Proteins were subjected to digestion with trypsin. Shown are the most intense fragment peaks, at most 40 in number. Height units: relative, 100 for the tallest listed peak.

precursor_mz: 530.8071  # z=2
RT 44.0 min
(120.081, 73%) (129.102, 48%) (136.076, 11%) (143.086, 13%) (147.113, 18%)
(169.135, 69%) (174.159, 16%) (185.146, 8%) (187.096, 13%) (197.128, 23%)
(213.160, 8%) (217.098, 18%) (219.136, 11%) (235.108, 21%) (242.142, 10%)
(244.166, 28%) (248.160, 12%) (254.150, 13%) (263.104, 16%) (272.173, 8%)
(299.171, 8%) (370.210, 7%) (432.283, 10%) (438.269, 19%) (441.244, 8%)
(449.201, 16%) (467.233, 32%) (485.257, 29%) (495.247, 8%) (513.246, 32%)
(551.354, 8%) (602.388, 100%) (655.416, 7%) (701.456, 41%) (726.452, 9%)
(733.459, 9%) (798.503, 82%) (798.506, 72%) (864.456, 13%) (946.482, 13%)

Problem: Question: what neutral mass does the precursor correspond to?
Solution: 1059.600 Da, where the mass equals 2 times (m/z − 1.00728).

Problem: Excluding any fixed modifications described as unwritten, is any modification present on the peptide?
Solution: Nope.

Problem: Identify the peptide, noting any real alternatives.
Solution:
1) FDPVGLALTK, probability 0.99

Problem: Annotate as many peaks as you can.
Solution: imm. F = 120.081; y1-18 = 129.102; y1 = 147.113; a2 = 235.108; y2 = 248.160; internal-PVG = 254.150; b2 = 263.104; y4 = 432.283; internal-PVGLA = 438.269; internal-PVGLAL = 551.354; y6 = 602.388; y7 = 701.456; y8 = 798.506

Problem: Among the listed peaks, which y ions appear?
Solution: y1, y2, y4, y6, y7 and y8.

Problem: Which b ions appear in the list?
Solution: b2.

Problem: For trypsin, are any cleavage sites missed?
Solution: It has none.